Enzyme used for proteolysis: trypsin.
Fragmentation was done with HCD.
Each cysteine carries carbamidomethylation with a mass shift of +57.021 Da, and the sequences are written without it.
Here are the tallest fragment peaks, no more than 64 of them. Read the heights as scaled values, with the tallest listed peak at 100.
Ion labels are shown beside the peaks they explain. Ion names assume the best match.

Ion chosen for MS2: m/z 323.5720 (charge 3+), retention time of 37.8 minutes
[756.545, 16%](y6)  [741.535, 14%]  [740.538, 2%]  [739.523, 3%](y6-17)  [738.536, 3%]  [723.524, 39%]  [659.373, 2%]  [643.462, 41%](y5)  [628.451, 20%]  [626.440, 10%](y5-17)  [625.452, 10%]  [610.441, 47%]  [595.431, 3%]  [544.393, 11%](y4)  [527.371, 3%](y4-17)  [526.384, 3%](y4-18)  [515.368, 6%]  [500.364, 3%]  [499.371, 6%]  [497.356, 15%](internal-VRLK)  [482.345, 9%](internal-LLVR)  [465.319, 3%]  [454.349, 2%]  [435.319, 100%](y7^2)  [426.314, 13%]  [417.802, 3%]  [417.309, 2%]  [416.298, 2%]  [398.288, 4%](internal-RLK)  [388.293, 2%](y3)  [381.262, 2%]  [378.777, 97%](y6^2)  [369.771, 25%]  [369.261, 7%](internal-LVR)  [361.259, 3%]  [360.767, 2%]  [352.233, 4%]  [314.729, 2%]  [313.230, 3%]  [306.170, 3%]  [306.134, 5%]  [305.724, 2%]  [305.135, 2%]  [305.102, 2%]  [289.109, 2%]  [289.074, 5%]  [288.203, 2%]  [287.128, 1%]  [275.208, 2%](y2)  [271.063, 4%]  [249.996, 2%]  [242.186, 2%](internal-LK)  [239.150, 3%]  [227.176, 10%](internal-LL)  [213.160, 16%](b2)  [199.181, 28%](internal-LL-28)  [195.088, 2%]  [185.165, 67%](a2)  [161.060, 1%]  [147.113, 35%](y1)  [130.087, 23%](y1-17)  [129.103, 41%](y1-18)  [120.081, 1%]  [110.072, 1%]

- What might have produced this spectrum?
  VLLVRLKK
ID confidence: 0.99
Alternatives: none close

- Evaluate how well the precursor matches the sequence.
  The theoretical m/z is 323.5708, which gives an error of +3.7 ppm.

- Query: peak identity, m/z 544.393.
  m/z 544.393 is due to y4, that is, the last 4 residues (RLKK), charge 1+.

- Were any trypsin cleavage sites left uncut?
  Missed sites: 2, after R5 and K7.

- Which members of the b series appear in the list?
  b2.